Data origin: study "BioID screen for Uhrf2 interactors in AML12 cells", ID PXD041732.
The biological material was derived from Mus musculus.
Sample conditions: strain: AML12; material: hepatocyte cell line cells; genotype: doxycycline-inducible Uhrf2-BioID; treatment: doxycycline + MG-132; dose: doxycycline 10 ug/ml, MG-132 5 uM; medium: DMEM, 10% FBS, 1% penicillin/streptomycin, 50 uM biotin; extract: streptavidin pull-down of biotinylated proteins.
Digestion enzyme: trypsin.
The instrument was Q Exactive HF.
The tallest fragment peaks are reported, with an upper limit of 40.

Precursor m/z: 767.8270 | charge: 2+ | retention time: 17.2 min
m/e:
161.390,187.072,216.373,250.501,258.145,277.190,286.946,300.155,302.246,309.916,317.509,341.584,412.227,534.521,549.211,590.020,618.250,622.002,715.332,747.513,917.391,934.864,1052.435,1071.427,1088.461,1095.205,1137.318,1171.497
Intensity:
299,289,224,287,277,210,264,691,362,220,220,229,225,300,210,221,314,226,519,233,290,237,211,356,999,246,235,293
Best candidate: DALM(+15.99)GNSDSSEHQK 90%
Modified residues: oxidation on M4
Formula: C59H95N19O27S
Calculated mass: 1533.6366 Da
Share of listed intensity explained: 49%
Cleavages seen: 6 of 13
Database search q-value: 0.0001
Protein match: Paternally-expressed gene 3 protein (Peg3, Q3URU2)
Protein's organism: Mus musculus
Interpreted peaks:
* 187.072 = b2
* 258.145 = y2-NH3
* 300.155 = b3
* 412.227 = y3
* 618.250 = b6
* 715.332 = y6
* 917.391 = y8
* 1071.427 = y10-NH3
* 1088.461 = y10
* 1171.497 = y11-CH4SO